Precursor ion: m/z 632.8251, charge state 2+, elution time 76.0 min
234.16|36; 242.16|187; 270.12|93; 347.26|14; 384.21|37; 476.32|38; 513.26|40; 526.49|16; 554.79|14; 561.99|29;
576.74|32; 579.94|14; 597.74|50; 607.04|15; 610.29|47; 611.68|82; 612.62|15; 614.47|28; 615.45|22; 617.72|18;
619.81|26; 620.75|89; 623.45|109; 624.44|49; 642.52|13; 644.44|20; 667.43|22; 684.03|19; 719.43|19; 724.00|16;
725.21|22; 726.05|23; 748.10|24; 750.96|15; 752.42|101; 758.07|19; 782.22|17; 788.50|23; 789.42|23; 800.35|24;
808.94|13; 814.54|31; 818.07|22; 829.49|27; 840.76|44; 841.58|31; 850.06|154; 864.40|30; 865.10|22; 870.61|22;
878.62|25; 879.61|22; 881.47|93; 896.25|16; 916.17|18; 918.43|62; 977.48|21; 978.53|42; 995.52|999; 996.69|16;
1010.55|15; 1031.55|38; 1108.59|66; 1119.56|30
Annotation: y2 +SK 234.16 | y3 +I 347.26 | y4 +E 476.32 | y5 +F 623.45 | y6 +E 752.42 | y7 +E 881.47 | y8 +N 995.52 | y9 +I 1108.59 | b2 +(cam)-VI 270.12 | b3 +N 384.21 | b4 +E 513.26 | b6 +EF 789.42 | b7 +E 918.43 | b8 +I 1031.55 | y7-NH3 864.40 | y8-H2O 977.48 | y8-NH3 978.53 | a2 242.16 | y5 iso1 624.44 | y8 iso1 996.69
Best candidate: (cam)-VINEEFEISK
ID confidence: 0.80
Could also be: something else, 0.20

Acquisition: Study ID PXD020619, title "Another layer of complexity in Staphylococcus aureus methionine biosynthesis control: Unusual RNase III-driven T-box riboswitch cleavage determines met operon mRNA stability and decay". Taxon: Staphylococcus aureus subsp. aureus str. Newman. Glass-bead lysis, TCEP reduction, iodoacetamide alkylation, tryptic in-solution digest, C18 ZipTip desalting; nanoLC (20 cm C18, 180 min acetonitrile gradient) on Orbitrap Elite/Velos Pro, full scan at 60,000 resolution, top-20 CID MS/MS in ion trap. Digestion: trypsin. MS2 fragmentation method: CID. The fragment scans are low resolution (about ±0.5 m/z).